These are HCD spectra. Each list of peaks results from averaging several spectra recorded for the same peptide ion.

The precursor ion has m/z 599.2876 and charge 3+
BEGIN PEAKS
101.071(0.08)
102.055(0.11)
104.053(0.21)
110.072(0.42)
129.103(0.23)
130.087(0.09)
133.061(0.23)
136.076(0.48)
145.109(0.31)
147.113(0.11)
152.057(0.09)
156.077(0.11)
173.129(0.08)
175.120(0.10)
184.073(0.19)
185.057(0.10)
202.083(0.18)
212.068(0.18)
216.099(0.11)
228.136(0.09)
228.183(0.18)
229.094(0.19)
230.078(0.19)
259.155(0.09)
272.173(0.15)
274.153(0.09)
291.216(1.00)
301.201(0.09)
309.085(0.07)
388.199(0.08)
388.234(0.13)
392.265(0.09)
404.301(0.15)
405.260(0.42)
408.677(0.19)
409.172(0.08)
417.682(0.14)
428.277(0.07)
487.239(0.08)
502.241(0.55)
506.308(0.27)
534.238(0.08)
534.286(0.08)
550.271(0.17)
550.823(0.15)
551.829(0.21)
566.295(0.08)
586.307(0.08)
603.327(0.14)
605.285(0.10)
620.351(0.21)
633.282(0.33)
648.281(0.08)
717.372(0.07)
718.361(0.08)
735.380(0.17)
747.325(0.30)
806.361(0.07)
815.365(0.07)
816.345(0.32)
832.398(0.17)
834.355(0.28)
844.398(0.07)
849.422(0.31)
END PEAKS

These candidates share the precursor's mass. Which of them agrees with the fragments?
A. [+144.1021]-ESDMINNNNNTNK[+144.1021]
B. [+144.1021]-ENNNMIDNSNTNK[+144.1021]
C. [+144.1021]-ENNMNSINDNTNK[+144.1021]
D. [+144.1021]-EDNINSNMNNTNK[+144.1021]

Best fit: C

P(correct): 0.99
Peak identities:
mz,ion
291.216,y1
502.241,b3
405.260,y2
633.282,b4
816.345,b6-H2O
145.109,tag ion
849.422,y6
747.325,b5
834.355,b6
506.308,y3
104.053,immonium M
620.351,y4
230.078,ND internal
184.073,NS-H2O internal
229.094,NN internal
202.083,NS internal
832.398,y6-NH3
735.380,y5
603.327,y4-NH3
388.234,y2-NH3
102.055,immonium E
216.099,NT internal
605.285,a4
228.136,IN internal
274.153,b1
388.199,b2
717.372,y5-H2O
806.361,a6